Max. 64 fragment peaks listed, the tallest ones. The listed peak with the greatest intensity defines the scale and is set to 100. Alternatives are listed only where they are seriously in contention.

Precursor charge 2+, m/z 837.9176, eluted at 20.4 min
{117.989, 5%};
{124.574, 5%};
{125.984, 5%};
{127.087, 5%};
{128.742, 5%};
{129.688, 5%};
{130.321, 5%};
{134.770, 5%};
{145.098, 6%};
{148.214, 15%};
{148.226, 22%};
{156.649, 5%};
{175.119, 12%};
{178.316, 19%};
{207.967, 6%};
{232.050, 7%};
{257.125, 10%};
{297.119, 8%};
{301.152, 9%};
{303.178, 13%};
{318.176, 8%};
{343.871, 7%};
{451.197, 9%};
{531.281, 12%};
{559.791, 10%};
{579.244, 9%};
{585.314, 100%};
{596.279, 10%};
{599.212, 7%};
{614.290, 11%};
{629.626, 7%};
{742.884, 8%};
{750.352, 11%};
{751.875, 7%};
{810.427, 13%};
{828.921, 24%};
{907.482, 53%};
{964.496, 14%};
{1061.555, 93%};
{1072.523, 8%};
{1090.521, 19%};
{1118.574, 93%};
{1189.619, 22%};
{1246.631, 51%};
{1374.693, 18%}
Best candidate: TAQQGAGPGPPQPGQQR (99%)
Error: -1.6 ppm; Explained intensity: 78%; Protein: BY PROTMAP: gi|472586790|gb|EMS24309.1| protein kinase Yak1 [Rhodosporidium toruloides NP11] gi|647398203|emb|CDR41875.1| RHTO0S06e07360g1_1 [Rhodosporidium toruloides] (FGENESH: predicted gene_3.474, A0A0K3CBZ9); Precursor neutral mass: 1673.821 Da
Fragment annotation:
* 585.31 = y5
* 1118.57 = y11
* 1061.56 = y10
* 907.48 = y8
* 1246.63 = y13
* 828.92 = p-H2O++
* 1189.62 = y12
* 1090.52 = b12
* 1374.69 = y14
* 964.50 = y9
* 810.43 = y7
* 303.18 = y2
* 175.12 = y1
* 531.28 = y10++
* 750.35 = b9-H2O
* 614.29 = b7
* 559.79 = y11++
* 596.28 = b7-H2O
* 257.13 = int(QQ)
* 301.15 = b3
* 1072.52 = b12-H2O
* 751.88 = y15++
* 145.10 = a2

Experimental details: Organisms in this study: Yarrowia lipolytica and Rhodotorula toruloides. Experimental condition: strain: IFO0880; material: cells; method: label-free data-dependent acquisition, Orbitrap Fusion Lumos. Proteins were digested with trypsin. Fragmentation by HCD.